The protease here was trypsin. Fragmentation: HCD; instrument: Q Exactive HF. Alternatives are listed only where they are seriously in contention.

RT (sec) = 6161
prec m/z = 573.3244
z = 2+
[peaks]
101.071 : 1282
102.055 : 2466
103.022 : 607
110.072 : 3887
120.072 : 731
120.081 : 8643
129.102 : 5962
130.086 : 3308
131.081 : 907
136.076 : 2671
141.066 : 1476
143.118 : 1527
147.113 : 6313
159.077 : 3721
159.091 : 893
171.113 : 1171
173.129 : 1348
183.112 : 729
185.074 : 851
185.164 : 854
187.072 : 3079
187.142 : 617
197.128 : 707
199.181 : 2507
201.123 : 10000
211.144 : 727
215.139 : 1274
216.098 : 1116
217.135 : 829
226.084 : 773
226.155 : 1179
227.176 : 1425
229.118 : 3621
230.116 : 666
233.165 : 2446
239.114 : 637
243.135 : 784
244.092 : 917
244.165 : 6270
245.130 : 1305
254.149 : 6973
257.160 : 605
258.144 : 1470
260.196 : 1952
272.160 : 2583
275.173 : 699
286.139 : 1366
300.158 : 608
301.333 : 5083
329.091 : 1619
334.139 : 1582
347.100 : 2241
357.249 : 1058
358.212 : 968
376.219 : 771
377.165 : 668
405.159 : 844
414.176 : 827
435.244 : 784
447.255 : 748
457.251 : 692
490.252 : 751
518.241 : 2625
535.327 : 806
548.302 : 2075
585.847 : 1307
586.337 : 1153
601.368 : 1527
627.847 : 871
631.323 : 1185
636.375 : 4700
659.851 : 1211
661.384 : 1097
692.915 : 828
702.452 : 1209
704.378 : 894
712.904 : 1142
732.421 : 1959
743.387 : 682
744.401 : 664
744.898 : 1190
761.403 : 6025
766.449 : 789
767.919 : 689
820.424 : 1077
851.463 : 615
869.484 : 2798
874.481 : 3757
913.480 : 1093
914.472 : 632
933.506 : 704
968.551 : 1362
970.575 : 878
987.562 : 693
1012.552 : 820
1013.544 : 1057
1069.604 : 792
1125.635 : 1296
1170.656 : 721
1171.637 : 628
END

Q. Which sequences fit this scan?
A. ASLLGCPFLPK
Match confidence: 99%

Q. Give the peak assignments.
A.
mz,ion
120.081,Imm-F
129.102,y1-18
130.086,y1-17
131.081,a2
141.066,b2-18
147.113,y1
159.077,b2
226.155,y2-18
244.165,y2
254.149,b3-18
272.160,b3
357.249,y3
358.212,int PFL
405.159,int GCPF
601.368,y5
704.378,y6
761.403,y7
874.481,y8
987.562,y9

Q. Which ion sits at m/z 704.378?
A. At m/z 704.378: y6, corresponding to the last 6 residues (CPFLPK), charge 1+.

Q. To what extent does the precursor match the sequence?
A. The calculated value is m/z 573.3230, and the resulting error is +2.4 ppm.

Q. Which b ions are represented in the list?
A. b2 and b3.